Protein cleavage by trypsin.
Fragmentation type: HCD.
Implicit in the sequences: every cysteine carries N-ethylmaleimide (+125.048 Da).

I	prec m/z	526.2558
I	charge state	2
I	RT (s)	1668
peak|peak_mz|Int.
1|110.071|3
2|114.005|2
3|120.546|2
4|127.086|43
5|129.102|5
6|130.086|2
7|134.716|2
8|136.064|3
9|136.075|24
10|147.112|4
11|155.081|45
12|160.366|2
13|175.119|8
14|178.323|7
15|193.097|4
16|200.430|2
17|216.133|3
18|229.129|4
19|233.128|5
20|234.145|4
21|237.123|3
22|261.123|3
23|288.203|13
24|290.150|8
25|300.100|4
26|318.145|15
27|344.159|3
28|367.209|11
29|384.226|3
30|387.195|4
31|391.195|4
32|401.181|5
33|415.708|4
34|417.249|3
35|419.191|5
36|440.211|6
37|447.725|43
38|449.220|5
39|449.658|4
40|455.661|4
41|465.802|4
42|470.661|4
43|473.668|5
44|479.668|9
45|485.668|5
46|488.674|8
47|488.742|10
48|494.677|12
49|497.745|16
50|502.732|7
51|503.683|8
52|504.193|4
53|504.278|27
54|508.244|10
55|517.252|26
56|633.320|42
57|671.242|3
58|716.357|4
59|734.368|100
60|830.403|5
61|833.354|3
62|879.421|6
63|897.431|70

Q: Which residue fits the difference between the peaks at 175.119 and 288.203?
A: Taking the difference yields 113.084, in agreement with leucine or isoleucine (L/I), residue mass 113.084.

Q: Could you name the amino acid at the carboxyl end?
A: Arginine (R).

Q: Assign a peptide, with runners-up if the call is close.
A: GPYTESELR
Conf.: almost certain

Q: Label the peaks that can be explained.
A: 175.119 is y1 +R | 288.203 is y2 +L | 417.249 is y3 +E | 504.278 is y4 +S | 633.320 is y5 +E | 734.368 is y6 +T | 897.431 is y7 +Y | 449.220 is y7 2+ | 497.745 is y8 2+ +P | 155.081 is b2 +GP | 318.145 is b3 +Y | 419.191 is b4 +T | 716.357 is y6-H2O | 879.421 is y7-H2O | 440.211 is y7-H2O 2+ | 488.742 is y8-H2O 2+ | 401.181 is b4-H2O | 127.086 is a2 | 290.150 is a3 | 391.195 is a4 | 517.252 is parent-H2O 2+ | 233.128 is PY-CO internal | 261.123 is PY internal | 136.075 is immonium Y

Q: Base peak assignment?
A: The peak at m/z 734.368 is assigned to y6, which represents the last 6 residues (TESELR), charge 1+.